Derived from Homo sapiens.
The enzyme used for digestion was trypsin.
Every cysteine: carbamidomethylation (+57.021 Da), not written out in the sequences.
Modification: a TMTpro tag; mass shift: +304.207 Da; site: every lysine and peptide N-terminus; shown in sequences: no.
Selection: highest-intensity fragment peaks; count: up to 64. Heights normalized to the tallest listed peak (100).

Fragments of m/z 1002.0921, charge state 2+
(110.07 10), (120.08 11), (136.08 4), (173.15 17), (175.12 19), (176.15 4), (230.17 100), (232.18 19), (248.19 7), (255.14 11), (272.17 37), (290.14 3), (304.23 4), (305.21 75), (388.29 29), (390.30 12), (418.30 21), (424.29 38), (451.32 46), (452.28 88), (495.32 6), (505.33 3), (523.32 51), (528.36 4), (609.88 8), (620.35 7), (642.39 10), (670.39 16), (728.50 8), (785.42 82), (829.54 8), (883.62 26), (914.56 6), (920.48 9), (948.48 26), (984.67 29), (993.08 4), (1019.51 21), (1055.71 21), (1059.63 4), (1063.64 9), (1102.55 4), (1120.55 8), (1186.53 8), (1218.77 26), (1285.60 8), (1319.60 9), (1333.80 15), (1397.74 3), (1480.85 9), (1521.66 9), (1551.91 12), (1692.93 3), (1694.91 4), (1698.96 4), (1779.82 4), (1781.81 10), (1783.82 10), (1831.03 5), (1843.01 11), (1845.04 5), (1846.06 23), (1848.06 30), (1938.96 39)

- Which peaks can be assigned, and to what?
  451.32: y1 +K, 883.62: y2 +K, 984.67: y3 +T, 1055.71: y4 +A, 528.36: y4^2+, 1218.77: y5 +Y, 609.88: y5^2+, 1333.80: y6 +D, 1551.91: y8 +AF, 452.28: b1 +F, 523.32: b2 +A, 670.39: b3 +F, 785.42: b4 +D, 948.48: b5 +Y, 1019.51: b6 +A, 1120.55: b7 +T, 1102.55: b7-18, 424.29: a1, 495.32: a2, 642.39: a3, 920.48: a5, 993.08: p-18^2+, 120.08: immonium F, 136.08: immonium Y, 305.21: cleaved tag

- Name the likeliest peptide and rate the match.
  FAFDYATKK (confidence 0.99)

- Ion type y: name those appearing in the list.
  y1, y2, y3, y4, y5, y6 and y8.

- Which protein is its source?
  Isocitrate dehydrogenase [NAD] subunit beta, mitochondrial (IDH3B, O43837), residues 200 to 208.

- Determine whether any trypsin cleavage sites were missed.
  After K8; 1 in total.